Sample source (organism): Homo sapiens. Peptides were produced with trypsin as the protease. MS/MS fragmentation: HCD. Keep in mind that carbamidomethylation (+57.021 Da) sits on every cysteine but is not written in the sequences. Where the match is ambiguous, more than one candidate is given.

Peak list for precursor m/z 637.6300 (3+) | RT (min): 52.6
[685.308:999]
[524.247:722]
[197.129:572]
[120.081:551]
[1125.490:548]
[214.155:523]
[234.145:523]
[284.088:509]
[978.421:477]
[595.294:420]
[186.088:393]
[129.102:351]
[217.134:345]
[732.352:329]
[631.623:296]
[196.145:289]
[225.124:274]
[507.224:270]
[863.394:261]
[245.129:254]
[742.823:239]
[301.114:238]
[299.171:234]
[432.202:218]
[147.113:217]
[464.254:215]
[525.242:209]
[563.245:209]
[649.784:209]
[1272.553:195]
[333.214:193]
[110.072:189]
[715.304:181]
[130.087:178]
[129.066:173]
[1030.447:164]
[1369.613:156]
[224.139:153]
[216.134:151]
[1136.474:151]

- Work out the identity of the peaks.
  147.11 is y1 +K | 234.15 is y2 +S | 333.21 is y3 +V | 464.25 is y4 +M | 595.29 is y5 +M | 732.35 is y6 +H | 863.39 is y7 +M | 432.20 is y7(2+) | 978.42 is y8 +D | 1125.49 is y9 +F | 563.25 is y9(2+) | 1272.55 is y10 +F | 1369.61 is y11 +P | 685.31 is y11(2+) | 742.82 is y12(2+) +D | 299.17 is b3 +QLG | 129.10 is y1-H2O | 130.09 is y1-NH3 | 216.13 is y2-H2O | 224.14 is b2-H2O | 225.12 is b2-NH3 | 524.25 is b5-H2O | 649.78 is b11-H2O(2+) | 715.30 is b12-H2O(2+) | 214.16 is a2 | 631.62 is parent-H2O(3+) | 186.09 is int GQ | 217.13 is int PF-CO | 245.13 is int PF | 301.11 is int GQD | 507.22 is int DPFF | 110.07 is immonium H | 120.08 is immonium F

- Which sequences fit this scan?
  {"QLGQDPFFDMHMMVSK": "90%"}

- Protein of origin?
  Ribulose-phosphate 3-epimerase (RPE, Q96AT9), residues 60 to 75 (not unique: other genes encoding it, 1).

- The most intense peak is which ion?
  The ion at m/z 685.308 is y11(2+), corresponding to the last 11 residues (PFFDMHMMVSK), charge 2+.